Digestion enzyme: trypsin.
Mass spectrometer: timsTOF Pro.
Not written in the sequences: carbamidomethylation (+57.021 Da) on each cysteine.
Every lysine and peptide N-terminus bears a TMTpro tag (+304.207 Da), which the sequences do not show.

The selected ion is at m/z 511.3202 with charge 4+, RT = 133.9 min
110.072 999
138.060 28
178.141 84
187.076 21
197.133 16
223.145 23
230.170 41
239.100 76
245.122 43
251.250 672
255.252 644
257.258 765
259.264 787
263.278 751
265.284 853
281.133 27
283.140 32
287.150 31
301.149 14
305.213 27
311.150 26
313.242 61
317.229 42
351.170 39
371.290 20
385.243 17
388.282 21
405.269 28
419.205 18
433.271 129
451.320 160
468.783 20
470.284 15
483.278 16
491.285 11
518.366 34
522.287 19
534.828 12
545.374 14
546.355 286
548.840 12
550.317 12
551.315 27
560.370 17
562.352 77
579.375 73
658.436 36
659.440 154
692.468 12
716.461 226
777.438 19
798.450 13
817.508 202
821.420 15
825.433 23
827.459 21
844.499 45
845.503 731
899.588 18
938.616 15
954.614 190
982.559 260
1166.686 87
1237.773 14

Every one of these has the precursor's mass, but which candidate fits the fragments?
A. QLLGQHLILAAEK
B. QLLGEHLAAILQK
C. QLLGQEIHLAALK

B - QLLGEHLAAILQK.

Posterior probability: 99%
Peak labels: immonium H = 110.072; intact tag = 305.213; b1 = 433.271; y1 = 451.320; b6-17^2 = 483.278; a2 = 518.366; b2 = 546.355; y2-17 = 562.352; y2 = 579.375; b3 = 659.440; y3 = 692.468; b4 = 716.461; a5 = 817.508; b5 = 845.503; b6 = 982.559; b8 = 1166.686